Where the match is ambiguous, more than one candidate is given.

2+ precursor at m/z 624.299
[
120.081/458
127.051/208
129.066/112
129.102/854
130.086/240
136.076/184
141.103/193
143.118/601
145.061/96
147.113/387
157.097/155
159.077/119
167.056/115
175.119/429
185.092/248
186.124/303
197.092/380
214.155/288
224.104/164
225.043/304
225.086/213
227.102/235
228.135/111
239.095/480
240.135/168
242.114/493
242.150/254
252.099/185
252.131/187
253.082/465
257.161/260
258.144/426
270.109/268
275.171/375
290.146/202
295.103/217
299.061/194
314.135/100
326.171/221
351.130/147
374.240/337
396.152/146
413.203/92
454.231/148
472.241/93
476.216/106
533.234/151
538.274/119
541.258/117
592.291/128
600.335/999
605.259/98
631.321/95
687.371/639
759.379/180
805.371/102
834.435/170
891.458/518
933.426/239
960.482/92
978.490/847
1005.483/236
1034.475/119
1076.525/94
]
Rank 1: D(cam)PSGFSPEVQK
Confidence in the match: 0.70
Also possible: (cam)-DPSGFSPEVQK (0.20)
The peaks do not settle the modification site.
Observed mass: 1246.583 Da
Peak identities under the best match:
120.081 → imm(F)
129.102 → y_1-H2O
130.086 → y_1-NH3
145.061 → a_1
147.113 → y_1
157.097 → int(PS-CO)
185.092 → int(PS)
227.102 → int(PE)
228.135 → int(VQ)
242.114 → a_2
252.099 → b_2-H2O
257.161 → y_2-H2O
258.144 → y_2-NH3
270.109 → b_2
275.171 → y_2
314.135 → int(SPE)
326.171 → int(PEV)
374.240 → y_3
396.152 → b_4-H2O
413.203 → int(SPEV)
454.231 → int(PEVQ)
476.216 → int(PSGFS)
538.274 → y_10^2
600.335 → y_5
687.371 → y_6
834.435 → y_7
891.458 → y_8
960.482 → y_9-H2O
978.490 → y_9

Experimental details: Enzymatic digestion was performed using trypsin. Acquisition: HCD on Q Exactive HF.